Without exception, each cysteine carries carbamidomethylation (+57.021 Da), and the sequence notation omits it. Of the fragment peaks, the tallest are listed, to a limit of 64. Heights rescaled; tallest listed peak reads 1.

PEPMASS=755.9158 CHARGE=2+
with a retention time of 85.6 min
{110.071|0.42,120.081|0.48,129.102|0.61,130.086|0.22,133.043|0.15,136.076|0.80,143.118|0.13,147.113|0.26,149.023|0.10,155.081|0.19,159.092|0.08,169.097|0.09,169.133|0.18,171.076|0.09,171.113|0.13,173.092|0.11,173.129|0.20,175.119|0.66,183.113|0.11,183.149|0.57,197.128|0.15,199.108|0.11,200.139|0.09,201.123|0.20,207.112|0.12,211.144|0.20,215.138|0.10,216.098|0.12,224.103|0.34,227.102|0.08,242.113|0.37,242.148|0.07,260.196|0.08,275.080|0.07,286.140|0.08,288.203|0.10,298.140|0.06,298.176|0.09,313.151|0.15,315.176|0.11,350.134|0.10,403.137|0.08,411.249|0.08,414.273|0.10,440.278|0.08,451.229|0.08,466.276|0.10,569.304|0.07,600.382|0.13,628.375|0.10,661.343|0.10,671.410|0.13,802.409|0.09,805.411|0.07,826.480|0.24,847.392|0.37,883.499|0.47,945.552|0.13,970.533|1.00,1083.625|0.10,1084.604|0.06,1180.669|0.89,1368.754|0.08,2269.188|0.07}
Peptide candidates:
#1 ATSAPISGPEAAALVR, confident, 99%
Calculated monoisotopic mass: 1509.8151 Da; Explained intensity: 34%; Cleavages seen: 8 of 15
Ions assigned: 175.12 y1, 600.38 y6, 826.48 y8, 883.50 y9, 970.53 y10, 1083.63 y11, 1180.67 y12, 173.09 b2, 155.08 b2-H2O, 242.11 b3-H2O, 313.15 b4-H2O, 298.14 internal-PEA, 298.18 internal-PIS

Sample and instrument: This sample is of Schistosoma mansoni origin. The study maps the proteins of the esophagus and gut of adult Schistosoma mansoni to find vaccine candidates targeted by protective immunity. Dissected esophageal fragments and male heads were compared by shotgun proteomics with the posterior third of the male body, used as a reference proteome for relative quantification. Sample details: material: male head; time: adult, 45 days after mouse infection; sex: male. The proteins had been digested by trypsin.